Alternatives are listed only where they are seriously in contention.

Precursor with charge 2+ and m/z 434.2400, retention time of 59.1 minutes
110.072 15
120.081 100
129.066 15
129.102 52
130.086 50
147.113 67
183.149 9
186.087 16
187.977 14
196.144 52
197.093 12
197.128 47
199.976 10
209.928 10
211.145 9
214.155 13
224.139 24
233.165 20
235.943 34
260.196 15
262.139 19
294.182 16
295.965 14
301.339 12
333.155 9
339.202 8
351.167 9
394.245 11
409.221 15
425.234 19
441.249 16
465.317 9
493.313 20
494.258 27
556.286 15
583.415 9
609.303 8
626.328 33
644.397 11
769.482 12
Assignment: QIGQFFK (confident)
Modified residues: none
Elemental formula: C42H62N10O10
Bonds covered: 4 of 6
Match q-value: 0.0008
Species: Mus musculus
Annotation: 120.081 (F immonium); 129.102 (y1-H2O); 130.086 (y1-NH3); 147.113 (y1); 186.087 (int GQ); 214.155 (a2); 224.139 (b2-H2O); 294.182 (y2); 333.155 (int GQF); 409.221 (b4-H2O); 425.234 (p-H2O 2+); 441.249 (y3); 556.286 (b5-H2O); 609.303 (y5-NH3); 626.328 (y5)

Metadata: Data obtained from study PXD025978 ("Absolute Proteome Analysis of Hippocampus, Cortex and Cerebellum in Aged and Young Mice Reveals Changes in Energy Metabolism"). Taxon: Mus musculus. Conditions of this sample: strain: C57BL/10J; extract: SDS lysate, MED FASP LysC and trypsin digest. Proteins were cut into peptides with trypsin. Instrument used: Q Exactive HF. Fragmentation used: HCD.